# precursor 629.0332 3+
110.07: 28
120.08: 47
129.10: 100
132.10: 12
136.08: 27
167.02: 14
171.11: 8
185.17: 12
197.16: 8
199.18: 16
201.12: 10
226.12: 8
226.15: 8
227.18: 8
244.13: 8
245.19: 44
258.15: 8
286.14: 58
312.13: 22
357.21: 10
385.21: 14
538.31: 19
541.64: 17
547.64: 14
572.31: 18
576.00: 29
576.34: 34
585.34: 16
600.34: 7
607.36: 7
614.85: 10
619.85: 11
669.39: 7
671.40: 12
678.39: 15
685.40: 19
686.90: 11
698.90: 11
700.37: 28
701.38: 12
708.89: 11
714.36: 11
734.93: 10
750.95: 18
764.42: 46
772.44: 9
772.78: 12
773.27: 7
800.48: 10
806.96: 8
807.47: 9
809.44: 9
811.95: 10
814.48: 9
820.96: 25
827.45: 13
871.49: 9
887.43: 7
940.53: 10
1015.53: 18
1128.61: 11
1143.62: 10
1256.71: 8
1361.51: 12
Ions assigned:
y1: 132.10
y2-H2O: 227.18
y2: 245.19
a3: 258.15
b3: 286.14
a4: 357.21
b4: 385.21
b6: 600.34
y13-NH3^2+: 678.39
y13^2+: 686.90
b14^2+: 700.37
b7: 701.38
y14^2+: 750.95
b15^2+: 764.42
y7-NH3: 772.44
y15^2+: 800.48
b16-H2O^2+: 811.95
b8: 814.48
b16^2+: 820.96
b9: 871.49
Candidate peptides: {"GDLVKSTLGPKGMDKILL": 0.99}
Formula: C84H149N21O25S | Monoisotopic mass: 1884.0754 Da | Precursor mass error: +1.2 ppm | Intensity explained: 34% | Bonds covered: 11 of 17 | From protein: T-complex protein 1 subunit beta (CCT2, P78371) | Protein positions: 36-53

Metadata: The study's record names Escherichia coli and Homo sapiens. Conditions of this sample: strain: A549; material: cells. Protease: none. Recorded with HCD fragmentation (instrument: Orbitrap Exploris 480).